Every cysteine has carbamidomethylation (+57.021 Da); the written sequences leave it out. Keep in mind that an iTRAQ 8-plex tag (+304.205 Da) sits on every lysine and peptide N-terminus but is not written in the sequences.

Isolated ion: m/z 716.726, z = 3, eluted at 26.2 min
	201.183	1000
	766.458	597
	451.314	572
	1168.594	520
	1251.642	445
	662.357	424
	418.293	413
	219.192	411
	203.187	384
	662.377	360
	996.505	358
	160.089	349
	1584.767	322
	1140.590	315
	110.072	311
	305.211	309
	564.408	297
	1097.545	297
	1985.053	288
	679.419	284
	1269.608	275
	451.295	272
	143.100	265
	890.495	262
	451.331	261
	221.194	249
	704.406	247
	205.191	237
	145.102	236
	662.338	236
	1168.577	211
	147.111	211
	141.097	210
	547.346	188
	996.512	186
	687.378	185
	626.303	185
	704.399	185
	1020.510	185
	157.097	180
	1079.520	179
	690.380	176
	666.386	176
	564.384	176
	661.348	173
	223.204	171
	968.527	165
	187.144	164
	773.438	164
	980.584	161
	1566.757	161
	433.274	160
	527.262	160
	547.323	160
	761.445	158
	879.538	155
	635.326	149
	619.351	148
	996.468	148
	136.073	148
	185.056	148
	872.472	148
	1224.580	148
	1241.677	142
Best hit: QRDYETATLSDIK
Match probability: 0.99
Formula: C79[13C]14H154N24[15N]2O31
Monoisotopic mass: 2147.1684 Da
Bonds covered: 10 of 12
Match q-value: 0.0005
Protein match: Alpha-actinin-4 (Actn4, P57780)
Measured neutral mass: 2147.156 Da
Assignments: imm. Y 136.07, cleaved tag 305.21, b1 433.27, y1 451.31, y2 564.41, b8++ 635.33, y3 679.42, b3-NH3 687.38, b3 704.40, y4 766.46, y5 879.54, y6 980.58, b5 996.51, b6 1097.55, a7 1140.59, b7 1168.59, b8-H2O 1251.64, b11-H2O 1566.76, b11 1584.77

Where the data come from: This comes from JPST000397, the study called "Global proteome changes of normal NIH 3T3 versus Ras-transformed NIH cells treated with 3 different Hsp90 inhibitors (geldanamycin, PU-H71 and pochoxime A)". Sample: Mus musculus. Recorded for this sample: material: cultured fibroblast cells; time: 24 h treatment; medium: DMEM with 10% fetal bovine serum; mixed in run: normal NIH-3T3 and Ras-transformed NIH-3T3 cells treated with vehicle (DMSO), geldanamycin, PU-H71 or pochoxime A. Cleavage enzyme: trypsin. MS/MS acquired on TripleTOF 5600.